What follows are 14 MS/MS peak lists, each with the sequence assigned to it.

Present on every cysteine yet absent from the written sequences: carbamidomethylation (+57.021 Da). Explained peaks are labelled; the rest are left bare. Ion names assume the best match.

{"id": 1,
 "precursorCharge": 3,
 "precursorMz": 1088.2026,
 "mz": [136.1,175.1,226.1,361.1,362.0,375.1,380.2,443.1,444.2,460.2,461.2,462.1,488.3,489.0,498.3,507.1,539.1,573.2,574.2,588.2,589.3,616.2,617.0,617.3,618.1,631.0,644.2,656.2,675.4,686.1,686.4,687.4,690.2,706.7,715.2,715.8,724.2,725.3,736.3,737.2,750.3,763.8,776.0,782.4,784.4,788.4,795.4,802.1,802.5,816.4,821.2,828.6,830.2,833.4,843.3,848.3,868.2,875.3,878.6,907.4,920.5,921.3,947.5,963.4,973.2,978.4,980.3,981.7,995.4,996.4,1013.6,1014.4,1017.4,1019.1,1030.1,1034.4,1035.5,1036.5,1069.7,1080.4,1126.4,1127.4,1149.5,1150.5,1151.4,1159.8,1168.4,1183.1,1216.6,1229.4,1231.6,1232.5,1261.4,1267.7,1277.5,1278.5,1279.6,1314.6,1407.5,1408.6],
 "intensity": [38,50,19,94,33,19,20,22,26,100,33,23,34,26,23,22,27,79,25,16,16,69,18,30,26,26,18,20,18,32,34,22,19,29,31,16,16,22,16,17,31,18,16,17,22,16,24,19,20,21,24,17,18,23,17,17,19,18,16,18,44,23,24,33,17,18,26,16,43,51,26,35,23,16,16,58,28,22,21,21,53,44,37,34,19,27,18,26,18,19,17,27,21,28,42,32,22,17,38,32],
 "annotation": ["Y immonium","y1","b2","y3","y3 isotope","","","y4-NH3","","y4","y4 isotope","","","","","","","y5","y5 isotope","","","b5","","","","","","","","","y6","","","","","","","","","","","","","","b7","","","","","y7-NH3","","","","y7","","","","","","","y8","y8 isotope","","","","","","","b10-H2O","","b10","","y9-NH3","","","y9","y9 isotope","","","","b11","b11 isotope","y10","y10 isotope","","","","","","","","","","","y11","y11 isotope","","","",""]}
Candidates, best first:
1. KPNYIPAAASIYSSETYEQDNSFLIVGER (0.99)
Mods: none; Chemical formula: C146H220N36O49; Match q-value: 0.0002

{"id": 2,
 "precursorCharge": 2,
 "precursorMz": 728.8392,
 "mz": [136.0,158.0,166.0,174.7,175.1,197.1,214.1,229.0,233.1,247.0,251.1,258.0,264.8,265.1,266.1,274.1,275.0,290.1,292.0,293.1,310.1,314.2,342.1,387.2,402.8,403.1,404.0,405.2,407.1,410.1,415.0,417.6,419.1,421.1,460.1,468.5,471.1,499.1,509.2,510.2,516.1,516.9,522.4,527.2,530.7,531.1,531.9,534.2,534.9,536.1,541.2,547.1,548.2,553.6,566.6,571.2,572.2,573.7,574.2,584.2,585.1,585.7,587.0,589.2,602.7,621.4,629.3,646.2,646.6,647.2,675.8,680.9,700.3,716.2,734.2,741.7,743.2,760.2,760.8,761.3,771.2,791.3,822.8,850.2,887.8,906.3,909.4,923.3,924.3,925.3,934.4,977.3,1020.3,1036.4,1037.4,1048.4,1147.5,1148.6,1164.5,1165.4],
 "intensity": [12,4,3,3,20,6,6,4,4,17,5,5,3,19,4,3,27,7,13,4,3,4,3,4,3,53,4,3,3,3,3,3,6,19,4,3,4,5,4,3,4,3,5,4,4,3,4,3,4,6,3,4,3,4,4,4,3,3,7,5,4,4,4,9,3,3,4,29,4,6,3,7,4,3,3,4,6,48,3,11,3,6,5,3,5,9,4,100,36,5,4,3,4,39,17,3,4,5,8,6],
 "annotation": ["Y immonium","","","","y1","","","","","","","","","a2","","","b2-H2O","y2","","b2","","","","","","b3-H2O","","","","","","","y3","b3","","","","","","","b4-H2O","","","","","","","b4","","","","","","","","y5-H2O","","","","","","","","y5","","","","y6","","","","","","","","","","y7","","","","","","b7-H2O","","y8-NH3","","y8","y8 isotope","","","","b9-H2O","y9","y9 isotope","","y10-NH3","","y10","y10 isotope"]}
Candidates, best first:
1. EYQIYNGGIEDR (0.99)
Mods: none; Chemical formula: C63H93N17O23; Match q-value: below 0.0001

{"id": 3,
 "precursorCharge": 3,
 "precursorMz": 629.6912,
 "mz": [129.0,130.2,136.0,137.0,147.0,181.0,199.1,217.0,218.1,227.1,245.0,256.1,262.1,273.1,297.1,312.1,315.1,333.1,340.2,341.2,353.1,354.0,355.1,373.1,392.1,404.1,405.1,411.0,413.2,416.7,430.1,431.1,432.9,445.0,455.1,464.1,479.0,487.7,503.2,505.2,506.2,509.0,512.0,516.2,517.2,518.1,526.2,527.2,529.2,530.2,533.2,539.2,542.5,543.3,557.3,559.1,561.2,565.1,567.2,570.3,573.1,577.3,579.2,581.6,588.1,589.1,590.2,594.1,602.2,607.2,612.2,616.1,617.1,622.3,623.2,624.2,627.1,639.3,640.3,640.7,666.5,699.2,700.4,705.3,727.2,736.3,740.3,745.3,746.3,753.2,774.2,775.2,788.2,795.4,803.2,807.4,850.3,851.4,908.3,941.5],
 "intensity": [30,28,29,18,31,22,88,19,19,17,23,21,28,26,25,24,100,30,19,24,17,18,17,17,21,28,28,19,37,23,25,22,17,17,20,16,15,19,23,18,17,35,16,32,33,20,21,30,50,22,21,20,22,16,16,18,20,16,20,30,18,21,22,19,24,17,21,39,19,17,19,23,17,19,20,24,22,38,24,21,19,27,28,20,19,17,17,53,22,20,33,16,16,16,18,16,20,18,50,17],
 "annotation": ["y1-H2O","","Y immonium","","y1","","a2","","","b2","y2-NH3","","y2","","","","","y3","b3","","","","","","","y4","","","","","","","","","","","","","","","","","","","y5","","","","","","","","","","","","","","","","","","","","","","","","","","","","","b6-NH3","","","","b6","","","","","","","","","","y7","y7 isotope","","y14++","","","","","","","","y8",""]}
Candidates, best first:
1. IILANNLNIYDILAADK (0.99)
Mods: none; Chemical formula: C86H143N21O26; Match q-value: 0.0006

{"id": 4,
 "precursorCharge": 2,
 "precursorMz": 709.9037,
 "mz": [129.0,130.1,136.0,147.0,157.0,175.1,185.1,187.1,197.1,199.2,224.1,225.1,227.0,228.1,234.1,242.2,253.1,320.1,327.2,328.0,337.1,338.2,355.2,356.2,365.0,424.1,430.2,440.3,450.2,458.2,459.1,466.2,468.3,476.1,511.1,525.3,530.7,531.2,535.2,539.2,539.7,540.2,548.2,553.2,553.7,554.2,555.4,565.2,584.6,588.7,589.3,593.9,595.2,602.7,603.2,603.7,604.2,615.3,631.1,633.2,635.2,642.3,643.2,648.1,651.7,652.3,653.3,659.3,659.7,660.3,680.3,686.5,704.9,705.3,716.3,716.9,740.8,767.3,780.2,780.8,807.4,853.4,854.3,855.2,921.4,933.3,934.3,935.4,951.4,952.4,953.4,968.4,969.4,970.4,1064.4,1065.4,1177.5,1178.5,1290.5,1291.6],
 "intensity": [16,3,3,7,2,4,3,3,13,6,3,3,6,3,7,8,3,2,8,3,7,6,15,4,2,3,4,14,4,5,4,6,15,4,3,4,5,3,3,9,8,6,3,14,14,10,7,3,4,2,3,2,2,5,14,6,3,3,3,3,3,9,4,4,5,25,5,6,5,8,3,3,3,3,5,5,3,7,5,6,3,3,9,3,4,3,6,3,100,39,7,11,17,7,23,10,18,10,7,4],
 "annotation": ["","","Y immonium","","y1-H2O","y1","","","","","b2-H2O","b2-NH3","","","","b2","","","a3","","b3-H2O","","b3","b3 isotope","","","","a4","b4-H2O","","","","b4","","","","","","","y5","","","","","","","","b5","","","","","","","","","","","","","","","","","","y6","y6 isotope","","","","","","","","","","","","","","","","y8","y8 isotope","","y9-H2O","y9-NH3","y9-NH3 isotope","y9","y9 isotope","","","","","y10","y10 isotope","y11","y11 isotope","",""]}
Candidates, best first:
1. KLIIPSDLGYGSR (0.99)
Mods: none; Chemical formula: C64H107N17O19; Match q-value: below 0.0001

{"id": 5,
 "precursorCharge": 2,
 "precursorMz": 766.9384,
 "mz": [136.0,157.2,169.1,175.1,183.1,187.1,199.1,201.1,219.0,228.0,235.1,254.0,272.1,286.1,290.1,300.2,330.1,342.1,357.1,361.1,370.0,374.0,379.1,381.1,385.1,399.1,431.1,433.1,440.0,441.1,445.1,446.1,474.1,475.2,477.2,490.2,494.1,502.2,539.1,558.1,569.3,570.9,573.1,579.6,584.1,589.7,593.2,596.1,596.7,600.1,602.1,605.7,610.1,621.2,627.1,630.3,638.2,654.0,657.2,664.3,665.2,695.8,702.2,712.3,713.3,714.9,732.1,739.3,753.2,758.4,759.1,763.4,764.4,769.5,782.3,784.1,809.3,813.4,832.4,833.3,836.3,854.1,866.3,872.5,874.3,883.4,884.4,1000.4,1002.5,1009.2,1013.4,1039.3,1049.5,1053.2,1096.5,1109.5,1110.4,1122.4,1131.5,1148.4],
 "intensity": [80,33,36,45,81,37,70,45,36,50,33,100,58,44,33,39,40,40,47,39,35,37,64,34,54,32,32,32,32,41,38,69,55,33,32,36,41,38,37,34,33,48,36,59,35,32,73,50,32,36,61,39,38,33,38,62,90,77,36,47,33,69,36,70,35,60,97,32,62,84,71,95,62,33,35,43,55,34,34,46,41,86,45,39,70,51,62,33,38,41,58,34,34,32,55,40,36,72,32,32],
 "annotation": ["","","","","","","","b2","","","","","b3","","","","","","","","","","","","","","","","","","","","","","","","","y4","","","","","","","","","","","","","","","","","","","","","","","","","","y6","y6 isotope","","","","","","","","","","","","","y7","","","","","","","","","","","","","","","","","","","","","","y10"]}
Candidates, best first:
1. VTALFTSTPILNQK (0.90)
Mods: none; Chemical formula: C70H117N17O21; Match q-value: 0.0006

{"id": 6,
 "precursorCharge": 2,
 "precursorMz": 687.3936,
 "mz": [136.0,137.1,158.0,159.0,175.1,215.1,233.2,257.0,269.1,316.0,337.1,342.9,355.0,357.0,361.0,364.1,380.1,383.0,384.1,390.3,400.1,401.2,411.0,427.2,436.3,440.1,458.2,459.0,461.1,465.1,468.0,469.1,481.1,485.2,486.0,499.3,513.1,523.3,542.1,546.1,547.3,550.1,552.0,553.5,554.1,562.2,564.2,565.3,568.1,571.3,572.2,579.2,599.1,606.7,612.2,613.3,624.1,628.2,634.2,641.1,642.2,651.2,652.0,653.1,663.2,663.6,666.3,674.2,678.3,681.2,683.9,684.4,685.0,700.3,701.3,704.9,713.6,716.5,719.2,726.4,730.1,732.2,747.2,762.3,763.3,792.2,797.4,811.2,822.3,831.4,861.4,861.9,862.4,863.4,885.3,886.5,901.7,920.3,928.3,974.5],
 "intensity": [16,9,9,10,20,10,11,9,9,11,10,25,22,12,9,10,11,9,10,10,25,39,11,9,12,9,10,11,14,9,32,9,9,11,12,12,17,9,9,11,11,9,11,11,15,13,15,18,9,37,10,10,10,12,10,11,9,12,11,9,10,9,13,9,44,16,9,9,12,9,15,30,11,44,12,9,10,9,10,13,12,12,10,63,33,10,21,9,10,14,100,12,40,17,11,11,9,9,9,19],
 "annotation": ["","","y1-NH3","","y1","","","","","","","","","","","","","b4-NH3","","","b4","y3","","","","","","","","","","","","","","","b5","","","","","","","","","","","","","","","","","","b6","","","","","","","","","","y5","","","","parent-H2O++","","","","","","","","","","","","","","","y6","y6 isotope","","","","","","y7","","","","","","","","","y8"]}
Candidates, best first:
1. LGDNIVVFDLLR (0.99)
Mods: none; Chemical formula: C63H104N16O18; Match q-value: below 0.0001

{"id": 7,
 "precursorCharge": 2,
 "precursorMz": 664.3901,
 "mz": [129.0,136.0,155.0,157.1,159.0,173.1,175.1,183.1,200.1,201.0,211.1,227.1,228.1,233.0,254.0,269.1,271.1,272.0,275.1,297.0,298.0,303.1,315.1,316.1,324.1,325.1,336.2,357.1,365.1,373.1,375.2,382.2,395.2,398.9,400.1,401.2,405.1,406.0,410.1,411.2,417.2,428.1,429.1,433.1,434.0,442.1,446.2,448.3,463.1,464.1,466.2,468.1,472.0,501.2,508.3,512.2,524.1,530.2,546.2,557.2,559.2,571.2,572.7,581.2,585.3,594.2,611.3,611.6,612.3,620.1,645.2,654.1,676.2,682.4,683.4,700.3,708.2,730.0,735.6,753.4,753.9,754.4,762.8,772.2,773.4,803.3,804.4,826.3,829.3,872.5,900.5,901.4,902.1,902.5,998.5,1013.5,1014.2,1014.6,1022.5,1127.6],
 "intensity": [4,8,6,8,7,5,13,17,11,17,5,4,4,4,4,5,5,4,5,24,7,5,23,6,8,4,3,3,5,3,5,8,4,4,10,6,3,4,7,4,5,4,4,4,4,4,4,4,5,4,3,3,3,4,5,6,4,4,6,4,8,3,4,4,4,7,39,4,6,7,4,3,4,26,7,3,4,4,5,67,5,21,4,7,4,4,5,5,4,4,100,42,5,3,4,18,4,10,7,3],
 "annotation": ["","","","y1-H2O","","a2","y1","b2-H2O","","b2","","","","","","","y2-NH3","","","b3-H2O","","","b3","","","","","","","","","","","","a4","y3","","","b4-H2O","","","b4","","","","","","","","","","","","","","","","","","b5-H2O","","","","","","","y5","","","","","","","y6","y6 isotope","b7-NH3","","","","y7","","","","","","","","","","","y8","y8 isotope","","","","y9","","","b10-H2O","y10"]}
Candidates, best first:
1. EANIFAAPIILR (0.99)
Mods: none; Chemical formula: C62H102N16O16; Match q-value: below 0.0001

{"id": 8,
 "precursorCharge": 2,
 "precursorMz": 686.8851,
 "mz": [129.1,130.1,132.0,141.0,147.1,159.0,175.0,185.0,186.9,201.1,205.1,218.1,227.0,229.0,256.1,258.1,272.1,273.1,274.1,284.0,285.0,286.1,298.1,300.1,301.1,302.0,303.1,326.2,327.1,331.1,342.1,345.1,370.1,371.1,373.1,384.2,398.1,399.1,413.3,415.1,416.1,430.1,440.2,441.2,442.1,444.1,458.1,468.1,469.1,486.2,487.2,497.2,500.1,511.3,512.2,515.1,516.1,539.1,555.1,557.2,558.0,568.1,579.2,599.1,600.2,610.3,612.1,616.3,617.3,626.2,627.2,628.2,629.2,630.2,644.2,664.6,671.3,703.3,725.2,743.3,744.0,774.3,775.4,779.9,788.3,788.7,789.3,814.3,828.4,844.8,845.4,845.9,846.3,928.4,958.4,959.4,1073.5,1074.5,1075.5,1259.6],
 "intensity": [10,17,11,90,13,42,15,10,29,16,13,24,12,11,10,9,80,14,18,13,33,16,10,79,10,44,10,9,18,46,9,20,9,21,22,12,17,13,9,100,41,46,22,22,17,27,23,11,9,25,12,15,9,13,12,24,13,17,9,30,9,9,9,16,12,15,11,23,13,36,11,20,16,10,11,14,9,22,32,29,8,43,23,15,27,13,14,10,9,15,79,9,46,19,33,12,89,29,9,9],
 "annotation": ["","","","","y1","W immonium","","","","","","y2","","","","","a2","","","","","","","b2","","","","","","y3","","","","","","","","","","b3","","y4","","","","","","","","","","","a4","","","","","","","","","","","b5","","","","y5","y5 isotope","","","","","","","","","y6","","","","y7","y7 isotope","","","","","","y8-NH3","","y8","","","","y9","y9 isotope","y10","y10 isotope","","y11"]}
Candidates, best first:
1. IWDIAASWVIAK (0.99)
Mods: none; Chemical formula: C67H101N15O16; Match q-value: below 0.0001

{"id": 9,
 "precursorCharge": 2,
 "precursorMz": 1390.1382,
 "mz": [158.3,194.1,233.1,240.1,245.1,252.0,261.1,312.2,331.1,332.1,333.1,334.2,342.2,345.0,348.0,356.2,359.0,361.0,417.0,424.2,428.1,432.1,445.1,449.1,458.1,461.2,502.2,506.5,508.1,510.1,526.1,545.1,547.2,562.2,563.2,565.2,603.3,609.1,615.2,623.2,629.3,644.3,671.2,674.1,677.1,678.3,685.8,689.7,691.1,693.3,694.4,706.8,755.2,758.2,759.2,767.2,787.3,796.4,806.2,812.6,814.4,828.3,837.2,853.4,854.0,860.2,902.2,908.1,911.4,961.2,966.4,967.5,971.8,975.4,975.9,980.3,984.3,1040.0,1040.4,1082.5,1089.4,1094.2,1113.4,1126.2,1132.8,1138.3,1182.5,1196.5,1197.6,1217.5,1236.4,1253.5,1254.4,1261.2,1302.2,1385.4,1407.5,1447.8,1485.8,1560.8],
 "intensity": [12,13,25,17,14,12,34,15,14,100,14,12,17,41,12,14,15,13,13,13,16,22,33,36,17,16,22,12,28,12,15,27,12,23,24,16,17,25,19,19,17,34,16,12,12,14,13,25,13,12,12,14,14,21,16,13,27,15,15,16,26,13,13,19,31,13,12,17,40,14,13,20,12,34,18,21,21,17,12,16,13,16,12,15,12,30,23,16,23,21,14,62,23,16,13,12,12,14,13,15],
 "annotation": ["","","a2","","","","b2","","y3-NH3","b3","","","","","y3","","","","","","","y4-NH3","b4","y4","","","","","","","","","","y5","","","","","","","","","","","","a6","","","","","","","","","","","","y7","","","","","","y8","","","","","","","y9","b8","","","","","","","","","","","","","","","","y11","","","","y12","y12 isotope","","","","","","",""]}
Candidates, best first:
1. M(+15.99)IALCTTCM(+15.99)AEVIGDDLGSFITNSK (0.99)
Mods: oxidation on M1 and oxidation on M9; Chemical formula: C115H191N29O42S4; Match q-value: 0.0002

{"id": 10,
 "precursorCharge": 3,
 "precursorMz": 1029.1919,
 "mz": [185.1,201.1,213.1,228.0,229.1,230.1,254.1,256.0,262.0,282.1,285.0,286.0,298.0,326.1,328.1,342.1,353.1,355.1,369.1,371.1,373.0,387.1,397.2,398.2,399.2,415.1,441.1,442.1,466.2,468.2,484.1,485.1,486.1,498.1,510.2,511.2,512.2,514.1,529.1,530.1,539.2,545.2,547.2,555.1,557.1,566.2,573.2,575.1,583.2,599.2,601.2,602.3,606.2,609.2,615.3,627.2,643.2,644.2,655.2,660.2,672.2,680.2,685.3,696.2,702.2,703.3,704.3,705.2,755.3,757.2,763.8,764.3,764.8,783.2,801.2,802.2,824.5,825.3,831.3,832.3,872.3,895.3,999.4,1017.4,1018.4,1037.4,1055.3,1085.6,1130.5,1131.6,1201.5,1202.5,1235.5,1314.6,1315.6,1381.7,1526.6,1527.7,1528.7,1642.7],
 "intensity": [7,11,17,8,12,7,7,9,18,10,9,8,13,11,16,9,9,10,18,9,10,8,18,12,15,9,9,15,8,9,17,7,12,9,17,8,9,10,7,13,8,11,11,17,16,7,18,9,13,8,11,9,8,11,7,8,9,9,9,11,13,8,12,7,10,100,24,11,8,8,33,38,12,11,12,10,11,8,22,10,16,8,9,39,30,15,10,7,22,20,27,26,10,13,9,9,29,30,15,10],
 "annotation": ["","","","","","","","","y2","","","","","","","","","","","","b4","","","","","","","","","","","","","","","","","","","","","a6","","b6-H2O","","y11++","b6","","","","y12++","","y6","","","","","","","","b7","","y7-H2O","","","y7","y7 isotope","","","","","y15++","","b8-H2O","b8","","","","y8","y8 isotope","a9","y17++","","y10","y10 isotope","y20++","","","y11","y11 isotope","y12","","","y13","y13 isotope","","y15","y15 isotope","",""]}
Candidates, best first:
1. ADADSLVEVLGLNFDPDIAIGEKPGSSLDK (0.99)
Mods: none; Chemical formula: C135H217N33O49; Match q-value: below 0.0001

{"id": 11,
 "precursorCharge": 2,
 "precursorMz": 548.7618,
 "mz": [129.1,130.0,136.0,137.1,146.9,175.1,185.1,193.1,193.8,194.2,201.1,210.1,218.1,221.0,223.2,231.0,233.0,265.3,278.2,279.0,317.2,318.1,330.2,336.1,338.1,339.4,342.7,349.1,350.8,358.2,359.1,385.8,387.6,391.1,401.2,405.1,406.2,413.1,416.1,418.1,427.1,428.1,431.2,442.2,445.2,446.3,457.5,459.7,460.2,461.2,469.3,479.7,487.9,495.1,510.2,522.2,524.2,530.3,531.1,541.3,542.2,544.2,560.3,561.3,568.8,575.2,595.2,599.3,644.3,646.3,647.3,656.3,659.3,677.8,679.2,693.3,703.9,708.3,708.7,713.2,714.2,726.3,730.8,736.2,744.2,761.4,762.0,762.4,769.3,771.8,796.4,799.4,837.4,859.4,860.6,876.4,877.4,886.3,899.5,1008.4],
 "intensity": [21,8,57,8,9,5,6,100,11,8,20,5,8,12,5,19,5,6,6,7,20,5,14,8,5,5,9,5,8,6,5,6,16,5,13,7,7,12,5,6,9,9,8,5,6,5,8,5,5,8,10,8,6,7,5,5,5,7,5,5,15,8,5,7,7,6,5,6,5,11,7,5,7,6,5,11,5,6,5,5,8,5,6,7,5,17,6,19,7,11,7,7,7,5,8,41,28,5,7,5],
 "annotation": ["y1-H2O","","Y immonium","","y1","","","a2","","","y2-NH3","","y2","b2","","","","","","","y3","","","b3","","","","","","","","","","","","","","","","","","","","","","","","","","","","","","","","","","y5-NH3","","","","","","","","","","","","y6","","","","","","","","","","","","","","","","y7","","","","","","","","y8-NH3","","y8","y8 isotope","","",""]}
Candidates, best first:
1. GYDDVTEVAK (0.99)
Mods: none; Chemical formula: C47H73N11O19; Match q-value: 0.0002

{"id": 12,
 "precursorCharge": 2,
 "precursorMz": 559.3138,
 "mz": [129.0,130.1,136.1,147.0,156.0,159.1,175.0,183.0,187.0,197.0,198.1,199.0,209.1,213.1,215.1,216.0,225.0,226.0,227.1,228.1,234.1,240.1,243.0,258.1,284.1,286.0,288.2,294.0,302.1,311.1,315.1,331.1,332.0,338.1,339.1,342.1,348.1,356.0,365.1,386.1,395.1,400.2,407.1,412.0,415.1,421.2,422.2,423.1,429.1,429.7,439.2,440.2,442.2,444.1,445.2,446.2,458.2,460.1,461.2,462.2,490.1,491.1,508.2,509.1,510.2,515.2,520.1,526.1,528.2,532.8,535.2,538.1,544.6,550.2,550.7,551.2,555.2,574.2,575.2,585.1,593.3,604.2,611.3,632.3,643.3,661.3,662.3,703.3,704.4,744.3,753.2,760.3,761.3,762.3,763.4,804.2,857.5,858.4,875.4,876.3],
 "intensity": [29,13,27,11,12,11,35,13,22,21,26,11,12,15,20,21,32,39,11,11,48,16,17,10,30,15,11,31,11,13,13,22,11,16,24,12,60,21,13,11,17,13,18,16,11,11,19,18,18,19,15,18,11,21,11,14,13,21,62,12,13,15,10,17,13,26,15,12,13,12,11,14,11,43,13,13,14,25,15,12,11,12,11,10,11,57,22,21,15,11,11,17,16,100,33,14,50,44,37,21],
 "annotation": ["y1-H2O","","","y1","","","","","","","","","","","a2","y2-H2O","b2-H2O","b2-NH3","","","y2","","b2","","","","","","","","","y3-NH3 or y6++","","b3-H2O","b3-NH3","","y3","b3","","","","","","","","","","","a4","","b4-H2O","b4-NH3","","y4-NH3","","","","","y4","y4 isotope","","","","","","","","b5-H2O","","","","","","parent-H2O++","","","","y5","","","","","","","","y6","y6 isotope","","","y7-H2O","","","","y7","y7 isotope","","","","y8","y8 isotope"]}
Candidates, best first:
1. QNLTSLLNSK (0.99)
Mods: none; Chemical formula: C47H84N14O17; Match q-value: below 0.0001

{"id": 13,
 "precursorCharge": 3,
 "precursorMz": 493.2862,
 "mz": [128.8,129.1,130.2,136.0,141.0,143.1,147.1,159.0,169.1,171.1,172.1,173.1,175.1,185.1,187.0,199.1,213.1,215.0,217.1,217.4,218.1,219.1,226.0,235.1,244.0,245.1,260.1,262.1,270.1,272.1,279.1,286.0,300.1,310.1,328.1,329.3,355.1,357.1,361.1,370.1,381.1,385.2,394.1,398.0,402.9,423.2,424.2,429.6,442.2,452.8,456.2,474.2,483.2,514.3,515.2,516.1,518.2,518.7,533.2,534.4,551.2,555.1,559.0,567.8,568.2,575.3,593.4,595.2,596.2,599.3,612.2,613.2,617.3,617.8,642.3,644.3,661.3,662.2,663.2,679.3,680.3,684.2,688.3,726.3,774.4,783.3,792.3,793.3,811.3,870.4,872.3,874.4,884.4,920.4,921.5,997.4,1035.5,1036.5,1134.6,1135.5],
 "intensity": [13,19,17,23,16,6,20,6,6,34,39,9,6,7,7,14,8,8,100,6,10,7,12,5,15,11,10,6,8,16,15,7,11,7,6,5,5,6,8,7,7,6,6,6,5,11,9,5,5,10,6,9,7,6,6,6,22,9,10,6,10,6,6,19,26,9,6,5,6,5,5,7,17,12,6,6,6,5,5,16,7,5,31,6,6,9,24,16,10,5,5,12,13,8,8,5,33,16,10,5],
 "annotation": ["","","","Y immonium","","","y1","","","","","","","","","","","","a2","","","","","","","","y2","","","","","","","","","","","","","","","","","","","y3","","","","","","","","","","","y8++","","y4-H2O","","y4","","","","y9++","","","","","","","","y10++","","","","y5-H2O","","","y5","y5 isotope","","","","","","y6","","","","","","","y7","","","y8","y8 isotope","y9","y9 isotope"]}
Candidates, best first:
1. MIVVDKLQQYLK (0.99)
Mods: none; Chemical formula: C68H116N16O18S; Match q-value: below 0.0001

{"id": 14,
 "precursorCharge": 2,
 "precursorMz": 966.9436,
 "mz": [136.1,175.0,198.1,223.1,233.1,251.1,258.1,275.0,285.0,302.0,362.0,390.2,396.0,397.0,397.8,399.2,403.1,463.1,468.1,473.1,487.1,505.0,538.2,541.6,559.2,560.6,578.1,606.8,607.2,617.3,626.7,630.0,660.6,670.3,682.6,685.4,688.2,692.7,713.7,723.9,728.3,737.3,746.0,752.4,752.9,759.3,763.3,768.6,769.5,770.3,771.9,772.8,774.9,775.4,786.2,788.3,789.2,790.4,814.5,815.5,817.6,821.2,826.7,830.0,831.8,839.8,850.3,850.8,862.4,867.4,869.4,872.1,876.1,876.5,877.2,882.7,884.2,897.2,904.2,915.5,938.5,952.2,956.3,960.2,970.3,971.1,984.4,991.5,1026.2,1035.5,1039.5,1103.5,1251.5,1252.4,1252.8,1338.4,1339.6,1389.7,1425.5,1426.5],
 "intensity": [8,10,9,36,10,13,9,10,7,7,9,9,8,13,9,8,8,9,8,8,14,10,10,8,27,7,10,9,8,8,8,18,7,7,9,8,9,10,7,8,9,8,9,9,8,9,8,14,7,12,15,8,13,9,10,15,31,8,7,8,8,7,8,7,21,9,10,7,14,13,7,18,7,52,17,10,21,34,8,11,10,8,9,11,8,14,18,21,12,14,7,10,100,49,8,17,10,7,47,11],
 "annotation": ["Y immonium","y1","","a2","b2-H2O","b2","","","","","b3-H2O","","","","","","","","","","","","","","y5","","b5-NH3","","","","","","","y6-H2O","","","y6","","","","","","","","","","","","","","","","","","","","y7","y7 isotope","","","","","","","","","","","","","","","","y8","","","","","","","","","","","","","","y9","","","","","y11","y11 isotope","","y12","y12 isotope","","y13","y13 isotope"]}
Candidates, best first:
1. SYEQSSPYDSTEASLIR (0.99)
Mods: none; Chemical formula: C82H125N21O33; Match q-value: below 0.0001

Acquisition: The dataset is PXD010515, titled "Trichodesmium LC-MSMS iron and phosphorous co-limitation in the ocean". The sample was sourced from Trichodesmium erythraeum IMS101. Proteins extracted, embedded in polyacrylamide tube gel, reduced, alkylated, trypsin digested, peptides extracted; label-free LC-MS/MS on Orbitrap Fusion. Sample conditions: strain: IMS101. The proteins were cleaved with trypsin. These spectra were measured on Orbitrap Fusion. Fragment masses are of low resolution, good to about 0.5 m/z.